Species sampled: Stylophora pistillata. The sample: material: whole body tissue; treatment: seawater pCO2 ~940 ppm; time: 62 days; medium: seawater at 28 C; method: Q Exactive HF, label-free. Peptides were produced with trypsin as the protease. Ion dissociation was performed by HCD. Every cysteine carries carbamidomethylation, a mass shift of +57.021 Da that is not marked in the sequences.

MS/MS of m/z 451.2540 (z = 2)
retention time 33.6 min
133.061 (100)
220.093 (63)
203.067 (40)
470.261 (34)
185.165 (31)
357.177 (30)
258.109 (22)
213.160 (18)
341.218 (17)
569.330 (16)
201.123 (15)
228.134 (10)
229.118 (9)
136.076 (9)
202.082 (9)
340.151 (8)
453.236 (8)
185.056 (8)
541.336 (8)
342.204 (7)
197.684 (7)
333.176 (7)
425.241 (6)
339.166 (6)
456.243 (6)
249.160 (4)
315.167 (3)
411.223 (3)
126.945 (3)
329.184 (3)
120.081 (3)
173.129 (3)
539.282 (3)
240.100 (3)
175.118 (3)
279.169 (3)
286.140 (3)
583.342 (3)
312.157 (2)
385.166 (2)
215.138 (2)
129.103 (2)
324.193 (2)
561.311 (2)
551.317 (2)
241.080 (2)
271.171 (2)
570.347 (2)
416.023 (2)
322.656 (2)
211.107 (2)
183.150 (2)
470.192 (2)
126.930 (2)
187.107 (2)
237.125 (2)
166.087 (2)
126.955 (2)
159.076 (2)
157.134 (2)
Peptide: LVQEVLSN, probability 99%
Theoretical neutral mass: 900.4916 Da | Mass error: +2.0 ppm | Matched intensity: 82% | Cleavages seen: 6 of 7 | Taxon: Stylophora pistillata | Neutral mass: 900.493 Da | Residues whose order the peaks leave open: L1-V2
Labelled peaks: 133.061: y1; 220.093: y2; 203.067: y2-NH3; 470.261: b4; 185.165: a2; 357.177: internal VQE; 258.109: internal QE; 213.160: b2; 341.218: b3; 569.330: b5; 201.123: internal LS; 228.134: internal VQ; 229.118: internal EV; 202.082: y2-H2O; 453.236: b4-NH3; 541.336: a5; 342.204: internal EVL; 333.176: y3; 339.166: internal VQE-H2O; 456.243: internal VQEV; 315.167: y3-H2O; 173.129: internal LS-CO; 240.100: internal QE-H2O; 324.193: b3-NH3; 551.317: b5-H2O; 211.107: internal EV-H2O